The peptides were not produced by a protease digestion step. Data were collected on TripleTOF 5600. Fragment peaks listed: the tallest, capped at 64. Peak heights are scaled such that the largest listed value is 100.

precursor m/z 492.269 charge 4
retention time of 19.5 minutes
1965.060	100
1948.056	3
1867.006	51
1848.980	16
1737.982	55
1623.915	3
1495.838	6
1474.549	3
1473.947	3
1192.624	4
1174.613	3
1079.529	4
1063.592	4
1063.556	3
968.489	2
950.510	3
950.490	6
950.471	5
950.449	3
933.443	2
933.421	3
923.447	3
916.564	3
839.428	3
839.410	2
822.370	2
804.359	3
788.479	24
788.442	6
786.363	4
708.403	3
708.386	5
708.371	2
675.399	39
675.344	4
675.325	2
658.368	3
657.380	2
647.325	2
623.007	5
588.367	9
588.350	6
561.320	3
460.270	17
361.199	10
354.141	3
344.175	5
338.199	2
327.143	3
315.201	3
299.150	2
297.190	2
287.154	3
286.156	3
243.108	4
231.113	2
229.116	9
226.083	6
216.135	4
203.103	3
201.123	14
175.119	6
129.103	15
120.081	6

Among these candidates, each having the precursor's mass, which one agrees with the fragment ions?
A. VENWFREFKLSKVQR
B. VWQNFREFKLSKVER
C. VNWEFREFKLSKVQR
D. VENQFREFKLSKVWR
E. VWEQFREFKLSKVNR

D: VENQFREFKLSKVWR.

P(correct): 99%
Interpreted peaks: 175.119 is y1+; 361.199 is y2+; 460.270 is y3+; 588.367 is y4+; 675.399 is y5+; 338.199 is y5++; 788.479 is y6+; 916.564 is y7+; 1495.838 is y11+; 1623.915 is y12+; 1737.982 is y13+; 1867.006 is y14+; 623.007 is y14+++; 229.116 is b2+; 344.175 is y2-NH3+; 657.380 is y5-H2O+; 658.368 is y5-NH3+; 588.350 is y9-NH3++; 1848.980 is y14-H2O+; 201.123 is a2+; 216.135 is internal SK; 243.108 is internal NQ; 286.156 is internal RE; 297.190 is internal SKV-H2O; 315.201 is internal SKV; 561.320 is internal REFK; 120.081 is imm. F